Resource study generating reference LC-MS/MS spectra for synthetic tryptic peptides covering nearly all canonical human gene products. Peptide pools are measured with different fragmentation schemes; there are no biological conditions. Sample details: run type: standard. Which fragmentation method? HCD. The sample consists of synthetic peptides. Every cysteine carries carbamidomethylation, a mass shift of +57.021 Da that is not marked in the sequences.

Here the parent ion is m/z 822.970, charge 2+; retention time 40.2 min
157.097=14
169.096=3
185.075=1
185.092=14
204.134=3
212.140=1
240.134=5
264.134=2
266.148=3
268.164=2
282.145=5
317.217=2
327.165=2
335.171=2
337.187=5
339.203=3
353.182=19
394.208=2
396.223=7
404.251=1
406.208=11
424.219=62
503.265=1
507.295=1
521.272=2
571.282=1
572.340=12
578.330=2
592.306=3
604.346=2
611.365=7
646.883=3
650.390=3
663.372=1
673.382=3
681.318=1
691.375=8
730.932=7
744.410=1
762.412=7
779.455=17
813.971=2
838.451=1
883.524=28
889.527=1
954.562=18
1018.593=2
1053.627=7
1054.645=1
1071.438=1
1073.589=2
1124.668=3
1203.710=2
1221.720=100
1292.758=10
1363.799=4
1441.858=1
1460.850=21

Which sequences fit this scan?
1) SPPAAPAVAPLTPASLGK | very high

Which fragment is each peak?
y2 at 204.13, y3 at 317.22, y4 at 404.25, y6 at 572.34, y7 at 673.38, y9 at 883.52, y10 at 954.56, y11 at 1053.63, y12 at 1124.67, y13 at 1221.72, y13++ at 611.37, y14 at 1292.76, y14++ at 646.88, y15 at 1363.80, y16 at 1460.85, y16++ at 730.93, y17++ at 779.46, b2 at 185.09, b3 at 282.15, b4 at 353.18, b5 at 424.22, b6 at 521.27, b7 at 592.31, b8 at 691.38, b9 at 762.41, b12 at 1073.59, y13-H2O at 1203.71, b3-H2O at 264.13, b4-H2O at 335.17, b5-H2O at 406.21, b6-H2O at 503.27, b9-H2O at 744.41, a2 at 157.10, a5 at 396.22, precursor-H2O++ at 813.97, internal PA at 169.10, internal PAA at 240.13, internal PPA at 266.15, internal PAV at 268.16, internal PPAA at 337.19, internal APAV at 339.20, internal PAAPAV at 507.30

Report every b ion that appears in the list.
b2, b3, b4, b5, b6, b7, b8, b9 and b12.

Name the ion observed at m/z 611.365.
m/z 611.365 = y13++; the last 13 residues (PAVAPLTPASLGK), charge 2+.

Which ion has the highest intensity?
The signal at m/z 1221.720 is annotated y13: the last 13 residues (PAVAPLTPASLGK), charge 1+.

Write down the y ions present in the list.
y2, y3, y4, y6, y7, y9, y10, y11, y12, y13, y14, y15, y16 and y17.